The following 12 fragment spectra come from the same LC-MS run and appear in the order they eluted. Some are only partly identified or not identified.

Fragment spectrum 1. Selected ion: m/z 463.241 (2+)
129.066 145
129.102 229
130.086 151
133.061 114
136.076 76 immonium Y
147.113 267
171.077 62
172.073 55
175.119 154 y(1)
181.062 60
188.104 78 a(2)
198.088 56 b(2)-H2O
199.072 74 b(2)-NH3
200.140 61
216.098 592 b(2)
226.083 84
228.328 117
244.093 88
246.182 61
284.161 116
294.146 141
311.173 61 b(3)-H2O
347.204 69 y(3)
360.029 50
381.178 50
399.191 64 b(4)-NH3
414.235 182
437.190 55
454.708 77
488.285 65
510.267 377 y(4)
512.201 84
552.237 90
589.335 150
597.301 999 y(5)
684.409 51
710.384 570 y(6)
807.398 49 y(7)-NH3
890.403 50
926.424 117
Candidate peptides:
1) TNISYTAR - 99%
Modifications: none; Formula: C39H64N12O14; Theoretical neutral mass: 924.4665 Da

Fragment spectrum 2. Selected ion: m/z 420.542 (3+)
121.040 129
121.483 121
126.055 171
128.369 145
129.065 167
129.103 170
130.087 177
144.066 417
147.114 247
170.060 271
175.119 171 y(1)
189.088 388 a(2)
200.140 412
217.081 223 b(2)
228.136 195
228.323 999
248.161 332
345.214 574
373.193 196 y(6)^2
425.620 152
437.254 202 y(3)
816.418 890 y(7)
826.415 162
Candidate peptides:
1) DTNLAGNHYVR - 99%
Modifications: none; Formula: C53H82N18O18; Theoretical neutral mass: 1258.6054 Da

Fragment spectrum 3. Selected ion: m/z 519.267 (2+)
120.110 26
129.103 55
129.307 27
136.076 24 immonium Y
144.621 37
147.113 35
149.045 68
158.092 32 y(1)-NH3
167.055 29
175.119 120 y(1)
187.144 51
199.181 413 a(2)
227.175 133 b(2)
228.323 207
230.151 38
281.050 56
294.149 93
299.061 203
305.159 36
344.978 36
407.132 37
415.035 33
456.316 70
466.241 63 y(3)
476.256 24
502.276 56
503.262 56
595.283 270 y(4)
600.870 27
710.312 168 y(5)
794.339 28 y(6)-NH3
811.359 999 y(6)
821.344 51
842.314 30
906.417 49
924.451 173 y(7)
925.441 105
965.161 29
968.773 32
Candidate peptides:
1) ILTDEQYR - 99%
Modifications: none; Formula: C45H72N12O16; Theoretical neutral mass: 1036.5189 Da

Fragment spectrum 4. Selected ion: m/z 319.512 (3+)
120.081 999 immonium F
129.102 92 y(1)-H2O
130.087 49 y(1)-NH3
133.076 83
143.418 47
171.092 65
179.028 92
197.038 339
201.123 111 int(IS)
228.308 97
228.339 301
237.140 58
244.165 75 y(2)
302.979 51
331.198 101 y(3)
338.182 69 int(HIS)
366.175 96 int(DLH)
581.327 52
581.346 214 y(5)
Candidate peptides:
1) FDLHISPK - 90%
Modifications: none; Formula: C45H69N11O12; Theoretical neutral mass: 955.5127 Da

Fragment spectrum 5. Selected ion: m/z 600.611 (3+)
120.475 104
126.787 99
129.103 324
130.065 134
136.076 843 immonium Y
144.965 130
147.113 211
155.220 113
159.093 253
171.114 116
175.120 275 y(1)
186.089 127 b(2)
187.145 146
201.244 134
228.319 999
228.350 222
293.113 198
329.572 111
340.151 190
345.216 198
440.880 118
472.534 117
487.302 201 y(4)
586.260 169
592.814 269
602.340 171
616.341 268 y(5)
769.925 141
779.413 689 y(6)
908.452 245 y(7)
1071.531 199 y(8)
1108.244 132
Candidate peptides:
1) ANGESQAAYEYEAQLR - 90%
Modifications: none; Formula: C76H114N22O29; Theoretical neutral mass: 1798.8122 Da

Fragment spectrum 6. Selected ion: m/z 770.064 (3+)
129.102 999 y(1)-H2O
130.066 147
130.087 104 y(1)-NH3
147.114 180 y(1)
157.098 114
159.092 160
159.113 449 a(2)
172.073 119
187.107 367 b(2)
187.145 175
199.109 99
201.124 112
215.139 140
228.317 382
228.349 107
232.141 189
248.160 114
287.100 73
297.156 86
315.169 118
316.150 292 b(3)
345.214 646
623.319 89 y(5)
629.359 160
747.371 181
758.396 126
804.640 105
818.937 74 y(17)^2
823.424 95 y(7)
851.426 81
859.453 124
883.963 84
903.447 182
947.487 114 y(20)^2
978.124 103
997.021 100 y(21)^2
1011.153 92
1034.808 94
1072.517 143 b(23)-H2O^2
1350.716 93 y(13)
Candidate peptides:
1) SVEVGAEGTGAAGTGKITVTFNNK - 90%
Modifications: none; Formula: C98H162N28O36; Theoretical neutral mass: 2307.1707 Da

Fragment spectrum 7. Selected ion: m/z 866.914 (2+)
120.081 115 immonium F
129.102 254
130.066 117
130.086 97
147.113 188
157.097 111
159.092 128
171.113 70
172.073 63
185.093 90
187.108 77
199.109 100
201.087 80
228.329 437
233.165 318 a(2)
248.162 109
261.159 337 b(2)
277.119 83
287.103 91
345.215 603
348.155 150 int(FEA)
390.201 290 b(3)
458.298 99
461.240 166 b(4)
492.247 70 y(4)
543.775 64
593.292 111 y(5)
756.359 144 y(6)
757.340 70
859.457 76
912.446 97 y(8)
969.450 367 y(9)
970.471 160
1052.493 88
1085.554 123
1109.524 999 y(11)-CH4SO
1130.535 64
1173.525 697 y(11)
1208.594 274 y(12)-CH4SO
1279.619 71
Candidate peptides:
1) LFEAVGM(ox)GGVYTTSER - 99%
Modifications: oxidation on M7; Formula: C75H117N19O26S; Theoretical neutral mass: 1731.8138 Da

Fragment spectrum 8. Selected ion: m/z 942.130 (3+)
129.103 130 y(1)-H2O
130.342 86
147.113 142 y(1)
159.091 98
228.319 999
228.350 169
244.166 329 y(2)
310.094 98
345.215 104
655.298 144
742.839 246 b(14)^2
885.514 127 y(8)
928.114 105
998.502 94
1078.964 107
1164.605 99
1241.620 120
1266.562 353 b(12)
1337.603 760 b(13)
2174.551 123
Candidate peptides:
1) SNGNTSGHIHNFAFVNGNATDIAQIPK - 60%

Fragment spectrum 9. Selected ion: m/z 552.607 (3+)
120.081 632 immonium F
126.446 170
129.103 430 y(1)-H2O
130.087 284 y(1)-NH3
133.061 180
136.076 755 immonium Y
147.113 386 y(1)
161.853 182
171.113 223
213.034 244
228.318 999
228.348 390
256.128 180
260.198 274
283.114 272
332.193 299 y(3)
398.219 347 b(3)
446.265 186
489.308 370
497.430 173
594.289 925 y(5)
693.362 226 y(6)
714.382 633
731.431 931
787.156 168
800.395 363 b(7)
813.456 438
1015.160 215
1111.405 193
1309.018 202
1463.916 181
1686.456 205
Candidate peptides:
1) FIHLSSDYVFDGQK - 90%
Modifications: none; Formula: C77H110N18O23; Theoretical neutral mass: 1654.7991 Da

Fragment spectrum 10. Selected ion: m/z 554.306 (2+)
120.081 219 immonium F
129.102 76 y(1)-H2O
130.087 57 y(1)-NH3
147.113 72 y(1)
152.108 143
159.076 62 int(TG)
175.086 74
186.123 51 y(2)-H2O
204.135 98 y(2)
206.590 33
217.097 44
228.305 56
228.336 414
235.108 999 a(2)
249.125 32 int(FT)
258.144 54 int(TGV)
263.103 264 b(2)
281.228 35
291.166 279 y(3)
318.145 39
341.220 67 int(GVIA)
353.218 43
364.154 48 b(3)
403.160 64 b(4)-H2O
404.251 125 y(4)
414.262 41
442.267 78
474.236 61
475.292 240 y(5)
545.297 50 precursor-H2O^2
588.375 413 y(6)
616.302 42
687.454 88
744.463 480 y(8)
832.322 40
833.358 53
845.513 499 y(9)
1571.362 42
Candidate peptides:
1) DFTGVIAISGK - 99%
Modifications: none; Formula: C50H82N12O16; Theoretical neutral mass: 1106.5972 Da

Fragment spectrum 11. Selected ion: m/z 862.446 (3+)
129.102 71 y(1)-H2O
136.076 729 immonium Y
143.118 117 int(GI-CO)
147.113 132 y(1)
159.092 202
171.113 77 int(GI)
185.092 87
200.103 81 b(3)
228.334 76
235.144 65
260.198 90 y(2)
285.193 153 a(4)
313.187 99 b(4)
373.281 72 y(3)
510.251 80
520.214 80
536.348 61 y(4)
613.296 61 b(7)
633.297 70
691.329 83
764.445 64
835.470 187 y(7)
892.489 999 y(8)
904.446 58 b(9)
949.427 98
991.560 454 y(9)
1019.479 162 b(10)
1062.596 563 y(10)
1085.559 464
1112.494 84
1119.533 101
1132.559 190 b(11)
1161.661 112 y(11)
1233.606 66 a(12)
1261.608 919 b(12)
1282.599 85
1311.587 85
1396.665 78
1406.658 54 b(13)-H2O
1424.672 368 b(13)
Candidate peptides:
1) AAGIANDKYDLEYVAVGANNYLLK - 99%
Modifications: none; Formula: C117H181N29O37; Theoretical neutral mass: 2584.3173 Da

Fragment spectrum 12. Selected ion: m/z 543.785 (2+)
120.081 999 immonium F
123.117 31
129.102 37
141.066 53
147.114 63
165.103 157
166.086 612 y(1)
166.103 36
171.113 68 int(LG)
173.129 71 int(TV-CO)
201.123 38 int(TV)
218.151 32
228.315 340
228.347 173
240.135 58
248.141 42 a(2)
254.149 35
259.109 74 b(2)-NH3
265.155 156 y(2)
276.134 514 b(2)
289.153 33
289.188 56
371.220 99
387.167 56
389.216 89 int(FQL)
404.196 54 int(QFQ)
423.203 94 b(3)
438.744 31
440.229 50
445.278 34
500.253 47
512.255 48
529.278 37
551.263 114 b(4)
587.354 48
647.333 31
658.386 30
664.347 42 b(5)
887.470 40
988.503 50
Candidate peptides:
1) FQFQLGTVF - 99%
Modifications: none; Formula: C54H75N11O13; Theoretical neutral mass: 1085.5546 Da

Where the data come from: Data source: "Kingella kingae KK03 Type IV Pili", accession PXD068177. The biological material was derived from Kingella kingae PYKK081. Proteomic identification of proteins in purified type IV pili from wild-type Kingella kingae strain KK03, used to find the minor pilins that make up the pilus. A single pilus preparation was analysed; the rest of the study used genetics, adherence, motility and transformation assays. Sample conditions: strain: KK03; genotype: wild type; material: purified type IV pili; medium: chocolate agar. For digestion, trypsin was used. Instrument of acquisition: Orbitrap Exploris 480.